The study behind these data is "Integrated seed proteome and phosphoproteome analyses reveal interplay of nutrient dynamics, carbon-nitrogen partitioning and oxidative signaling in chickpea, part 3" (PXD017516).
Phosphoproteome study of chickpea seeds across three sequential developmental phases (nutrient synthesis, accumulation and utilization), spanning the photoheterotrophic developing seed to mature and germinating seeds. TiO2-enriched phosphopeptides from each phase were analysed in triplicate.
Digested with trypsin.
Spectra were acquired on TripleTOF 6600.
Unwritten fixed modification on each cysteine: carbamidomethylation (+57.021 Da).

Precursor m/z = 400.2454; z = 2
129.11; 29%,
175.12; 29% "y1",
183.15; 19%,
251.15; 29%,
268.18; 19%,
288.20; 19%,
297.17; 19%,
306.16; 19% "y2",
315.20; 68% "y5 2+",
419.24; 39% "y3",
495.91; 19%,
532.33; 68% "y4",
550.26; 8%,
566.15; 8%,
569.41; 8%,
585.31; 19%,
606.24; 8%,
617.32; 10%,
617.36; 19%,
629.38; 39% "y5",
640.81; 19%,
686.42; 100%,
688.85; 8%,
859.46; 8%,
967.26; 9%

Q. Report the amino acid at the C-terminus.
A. Arginine [R].

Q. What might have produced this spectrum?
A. IGPLLMR
Estimated probability: 98%

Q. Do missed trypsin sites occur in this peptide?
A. Zero.

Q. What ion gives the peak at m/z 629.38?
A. Peak at m/z 629.38, assigned y5: the last 5 residues (PLLMR), charge 1+.

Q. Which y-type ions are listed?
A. y1, y2, y3, y4 and y5.

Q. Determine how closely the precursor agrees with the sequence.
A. The calculated m/z is 400.2466, so the error is -2.9 ppm.